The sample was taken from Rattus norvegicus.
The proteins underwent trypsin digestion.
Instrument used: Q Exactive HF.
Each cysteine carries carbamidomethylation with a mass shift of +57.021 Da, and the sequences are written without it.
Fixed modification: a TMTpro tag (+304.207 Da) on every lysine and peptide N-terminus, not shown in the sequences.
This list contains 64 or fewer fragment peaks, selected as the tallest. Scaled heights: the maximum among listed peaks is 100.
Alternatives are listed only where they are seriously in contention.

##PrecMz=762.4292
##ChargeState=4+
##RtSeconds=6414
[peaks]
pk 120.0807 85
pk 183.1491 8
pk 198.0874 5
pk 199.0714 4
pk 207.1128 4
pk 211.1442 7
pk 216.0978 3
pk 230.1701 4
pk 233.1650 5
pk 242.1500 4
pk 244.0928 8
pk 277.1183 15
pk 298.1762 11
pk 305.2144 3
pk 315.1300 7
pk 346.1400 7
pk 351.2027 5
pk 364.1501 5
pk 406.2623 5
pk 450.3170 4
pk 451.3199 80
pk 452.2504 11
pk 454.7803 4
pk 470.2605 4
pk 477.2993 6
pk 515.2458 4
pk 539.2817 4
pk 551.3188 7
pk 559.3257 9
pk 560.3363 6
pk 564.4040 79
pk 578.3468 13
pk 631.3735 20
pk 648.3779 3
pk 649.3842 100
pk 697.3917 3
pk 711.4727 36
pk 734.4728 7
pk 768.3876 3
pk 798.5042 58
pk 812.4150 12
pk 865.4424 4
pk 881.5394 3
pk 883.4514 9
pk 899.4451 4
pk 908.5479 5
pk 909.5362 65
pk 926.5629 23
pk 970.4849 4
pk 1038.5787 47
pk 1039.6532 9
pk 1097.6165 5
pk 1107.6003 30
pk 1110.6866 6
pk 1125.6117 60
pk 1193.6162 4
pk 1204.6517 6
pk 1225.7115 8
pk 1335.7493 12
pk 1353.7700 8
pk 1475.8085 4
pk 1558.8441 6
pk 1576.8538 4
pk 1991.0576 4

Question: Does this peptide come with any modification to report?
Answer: No.

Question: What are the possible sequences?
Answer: TATALFESPLSATVQDALQSFLK, 99%

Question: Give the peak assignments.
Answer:
451.3199: y1
564.4040: y2
711.4727: y3
798.5042: y4
926.5629: y5
1039.6532: y6
1110.6866: y7
1225.7115: y8
1353.7700: y9
406.2623: b1
477.2993: b2
578.3468: b3
649.3842: b4
909.5362: b6
1038.5787: b7
1125.6117: b8
1335.7493: b10
908.5479: y5-18
454.7803: y5-18^2+
560.3363: b3-18
631.3735: b4-18
1107.6003: b8-18
1204.6517: b9-18
1475.8085: b12-18
1576.8538: b13-18
881.5394: a6
1097.6165: a8
183.1491: int. PL-28
198.0874: int. QS-18
211.1442: int. PL
216.0978: int. QS
242.1500: int. LQ
244.0928: int. QD
277.1183: int. FE
298.1762: int. SPL
315.1300: int. QDA
346.1400: int. FES-18
364.1501: int. FES
470.2605: int. PLSAT
120.0807: F immonium
305.2144: tag ion

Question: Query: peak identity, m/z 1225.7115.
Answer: The ion y8 gives the peak at m/z 1225.7115; it corresponds to the last 8 residues (DALQSFLK), charge 1+.

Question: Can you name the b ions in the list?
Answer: b1, b2, b3, b4, b6, b7, b8 and b10.

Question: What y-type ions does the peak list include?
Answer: y1, y2, y3, y4, y5, y6, y7, y8 and y9.

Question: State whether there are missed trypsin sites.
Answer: Missed sites: 0.